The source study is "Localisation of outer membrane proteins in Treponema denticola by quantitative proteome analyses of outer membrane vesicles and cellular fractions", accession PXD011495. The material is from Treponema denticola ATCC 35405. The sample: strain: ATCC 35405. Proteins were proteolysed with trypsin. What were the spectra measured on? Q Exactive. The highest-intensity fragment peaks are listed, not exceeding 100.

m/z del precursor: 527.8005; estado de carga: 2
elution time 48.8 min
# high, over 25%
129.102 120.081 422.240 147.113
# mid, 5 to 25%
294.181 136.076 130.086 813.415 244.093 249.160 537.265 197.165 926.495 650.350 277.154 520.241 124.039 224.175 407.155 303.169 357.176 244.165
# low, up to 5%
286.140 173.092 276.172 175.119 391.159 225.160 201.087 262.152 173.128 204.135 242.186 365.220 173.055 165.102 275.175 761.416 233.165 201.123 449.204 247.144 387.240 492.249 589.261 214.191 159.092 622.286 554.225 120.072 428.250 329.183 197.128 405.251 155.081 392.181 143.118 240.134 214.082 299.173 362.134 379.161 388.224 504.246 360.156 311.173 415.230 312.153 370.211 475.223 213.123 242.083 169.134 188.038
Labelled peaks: F immonium 120.081, y1-H2O 129.102, y1-NH3 130.086, Y immonium 136.076, y1 147.113, int(DG) 173.055, a2 214.191, b2-H2O 224.175, b2-NH3 225.160, b2 242.186, int(DGA) 244.093, y2-H2O 276.172, y2-NH3 277.154, int(IDG) 286.140, y2 294.181, int(IDGA) 357.176, y3 365.220, b3-H2O 387.240, b3-NH3 388.224, int(DGAF) 391.159, int(YID) 392.181, b3 405.251, y4 422.240, int(YIDG) 449.204, y5-NH3 520.241, y5 537.265, y6 650.350, b7 761.416, y7 813.415, y8 926.495
Peptide call: KLYIDGAFK 0.99
PTMs: none
Molecular formula: C51H79N11O13
Bond coverage: 8 of 8
Protein's organism: Treponema denticola
Measured neutral mass: 1053.586 Da